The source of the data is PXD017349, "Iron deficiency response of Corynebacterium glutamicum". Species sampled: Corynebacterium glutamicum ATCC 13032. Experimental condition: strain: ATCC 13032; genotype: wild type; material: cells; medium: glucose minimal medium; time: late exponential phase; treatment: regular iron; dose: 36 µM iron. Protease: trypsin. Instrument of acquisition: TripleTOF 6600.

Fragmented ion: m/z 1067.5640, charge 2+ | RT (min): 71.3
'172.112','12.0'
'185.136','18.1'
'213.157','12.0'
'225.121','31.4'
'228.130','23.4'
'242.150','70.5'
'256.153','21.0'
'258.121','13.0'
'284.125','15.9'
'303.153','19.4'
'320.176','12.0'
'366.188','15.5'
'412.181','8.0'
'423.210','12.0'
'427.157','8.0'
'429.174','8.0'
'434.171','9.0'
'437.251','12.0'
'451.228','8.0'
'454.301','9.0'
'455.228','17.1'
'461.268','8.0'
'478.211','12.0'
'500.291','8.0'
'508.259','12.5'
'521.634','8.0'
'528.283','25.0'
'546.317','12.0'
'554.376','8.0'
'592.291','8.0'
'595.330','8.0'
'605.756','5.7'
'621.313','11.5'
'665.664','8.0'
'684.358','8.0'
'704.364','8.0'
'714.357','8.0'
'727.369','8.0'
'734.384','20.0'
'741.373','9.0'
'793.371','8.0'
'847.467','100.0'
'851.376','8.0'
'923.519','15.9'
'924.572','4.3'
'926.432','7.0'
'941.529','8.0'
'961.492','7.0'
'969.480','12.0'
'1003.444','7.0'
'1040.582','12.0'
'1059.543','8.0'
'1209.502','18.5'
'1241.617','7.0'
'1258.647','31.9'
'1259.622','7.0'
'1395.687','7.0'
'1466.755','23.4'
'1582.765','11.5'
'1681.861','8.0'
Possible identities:
1. IQVLVDAHPGAADYRPGEIL | 90%
PTMs: none; Calculated mass: 2133.1219 Da; Explained intensity: 37%; Bonds covered: 6 of 19; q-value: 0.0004; Taxon: Corynebacterium glutamicum
Fragment matches:
225.121	b2-NH3
242.150	b2
284.125	internal PGE
412.181	internal PGAAD
454.301	b4
621.313	y12-NH3++
847.467	y7
1241.617	y12-NH3
1258.647	y12
1395.687	y13
1466.755	y14